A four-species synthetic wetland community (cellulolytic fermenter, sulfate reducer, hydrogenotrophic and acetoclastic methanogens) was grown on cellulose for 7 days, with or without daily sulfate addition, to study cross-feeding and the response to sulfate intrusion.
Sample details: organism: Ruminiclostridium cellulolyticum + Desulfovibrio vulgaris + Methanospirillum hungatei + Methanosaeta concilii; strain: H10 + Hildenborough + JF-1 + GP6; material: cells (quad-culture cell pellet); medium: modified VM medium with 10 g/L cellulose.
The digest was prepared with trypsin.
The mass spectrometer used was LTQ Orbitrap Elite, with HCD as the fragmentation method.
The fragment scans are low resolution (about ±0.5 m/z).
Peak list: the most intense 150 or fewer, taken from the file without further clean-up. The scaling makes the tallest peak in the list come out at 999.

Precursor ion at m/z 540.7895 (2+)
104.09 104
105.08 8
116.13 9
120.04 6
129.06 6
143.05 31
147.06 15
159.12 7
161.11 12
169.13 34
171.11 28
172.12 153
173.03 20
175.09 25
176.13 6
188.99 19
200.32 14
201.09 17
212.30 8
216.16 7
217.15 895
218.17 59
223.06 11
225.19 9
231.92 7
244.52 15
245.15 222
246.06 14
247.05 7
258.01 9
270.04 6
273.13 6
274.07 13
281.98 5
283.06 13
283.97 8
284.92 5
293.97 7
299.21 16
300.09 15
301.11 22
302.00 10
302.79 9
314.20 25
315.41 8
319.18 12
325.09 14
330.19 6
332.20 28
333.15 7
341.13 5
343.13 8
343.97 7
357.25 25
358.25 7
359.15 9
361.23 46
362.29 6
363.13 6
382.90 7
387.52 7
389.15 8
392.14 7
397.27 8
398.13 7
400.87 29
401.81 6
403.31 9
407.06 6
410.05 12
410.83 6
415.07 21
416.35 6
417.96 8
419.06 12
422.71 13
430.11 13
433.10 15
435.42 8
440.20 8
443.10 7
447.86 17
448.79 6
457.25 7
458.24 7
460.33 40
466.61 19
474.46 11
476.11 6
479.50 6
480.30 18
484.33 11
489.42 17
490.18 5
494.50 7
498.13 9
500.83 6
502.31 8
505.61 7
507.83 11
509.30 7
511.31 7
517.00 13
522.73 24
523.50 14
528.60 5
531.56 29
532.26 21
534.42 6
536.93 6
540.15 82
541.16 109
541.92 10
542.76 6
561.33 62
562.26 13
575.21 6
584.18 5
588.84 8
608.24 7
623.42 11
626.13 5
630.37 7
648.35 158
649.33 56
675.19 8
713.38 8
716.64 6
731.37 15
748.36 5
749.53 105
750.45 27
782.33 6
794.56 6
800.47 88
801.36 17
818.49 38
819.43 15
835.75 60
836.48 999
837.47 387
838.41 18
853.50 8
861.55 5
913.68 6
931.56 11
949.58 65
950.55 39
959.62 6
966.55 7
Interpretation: MISTSTVSVR
ID confidence: 0.99
Modified residues: none; Chemical formula: C44H81N13O16S; Backbone bonds with an ion: 8 of 9; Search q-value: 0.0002; Source protein: 2-isopropylmalate synthase (leuA, B8I1T7); Protein positions: 402-411; Protein's organism: Ruminiclostridium cellulolyticum; Order taken from the database: S8-V9
What each peak is: 175.09 [y1], 217.15 [a2], 245.15 [b2], 314.20 [b3-H2O], 332.20 [b3], 361.23 [y3], 362.29 [y3 isotope], 460.33 [y4], 561.33 [y5], 562.26 [y5 isotope], 648.35 [y6], 649.33 [y6 isotope], 749.53 [y7], 750.45 [y7 isotope], 818.49 [y8-H2O], 819.43 [y8-H2O isotope], 836.48 [y8], 837.47 [y8 isotope], 949.58 [y9], 950.55 [y9 isotope]